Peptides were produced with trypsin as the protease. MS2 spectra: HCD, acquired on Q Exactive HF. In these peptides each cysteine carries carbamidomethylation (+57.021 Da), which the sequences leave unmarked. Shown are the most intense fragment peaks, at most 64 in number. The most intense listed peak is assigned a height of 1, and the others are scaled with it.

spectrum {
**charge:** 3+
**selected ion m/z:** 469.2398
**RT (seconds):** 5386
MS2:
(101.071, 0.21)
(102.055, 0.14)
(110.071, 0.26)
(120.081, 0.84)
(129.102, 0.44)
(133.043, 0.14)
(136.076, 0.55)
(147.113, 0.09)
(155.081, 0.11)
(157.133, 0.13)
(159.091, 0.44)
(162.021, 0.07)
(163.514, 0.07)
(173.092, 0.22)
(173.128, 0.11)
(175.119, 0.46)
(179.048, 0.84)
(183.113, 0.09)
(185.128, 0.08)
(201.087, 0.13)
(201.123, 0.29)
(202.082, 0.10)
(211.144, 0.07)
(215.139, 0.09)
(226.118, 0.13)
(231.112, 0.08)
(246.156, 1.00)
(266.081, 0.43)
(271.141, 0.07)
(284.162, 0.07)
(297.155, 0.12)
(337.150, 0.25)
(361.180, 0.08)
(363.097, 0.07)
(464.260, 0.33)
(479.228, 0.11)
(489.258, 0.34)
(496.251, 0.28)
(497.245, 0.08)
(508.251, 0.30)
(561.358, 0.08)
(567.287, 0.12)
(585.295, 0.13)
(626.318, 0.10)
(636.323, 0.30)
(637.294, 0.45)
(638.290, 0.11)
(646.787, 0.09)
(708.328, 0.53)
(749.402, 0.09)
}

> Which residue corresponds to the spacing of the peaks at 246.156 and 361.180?
The two peaks differ by 115.024; this matches aspartate (D), residue mass 115.027.

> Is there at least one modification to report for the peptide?
The answer is no.

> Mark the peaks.
a1 101.071
Imm-E 102.055
Imm-F 120.081
y1 175.119
y2 246.156
b3 271.141
y3 361.180
b6-H2O 496.251
y4 508.251
b7-H2O 567.287
b7 585.295
y5 637.294
y6 708.328

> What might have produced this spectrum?
1) QAAATAALAEFDAR [99%]

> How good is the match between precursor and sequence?
The deviation from the calculated m/z of 469.2405 is -1.5 ppm.

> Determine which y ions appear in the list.
y1, y2, y3, y4, y5 and y6.

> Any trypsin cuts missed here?
Missed sites: 0.

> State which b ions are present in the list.
b3 and b7.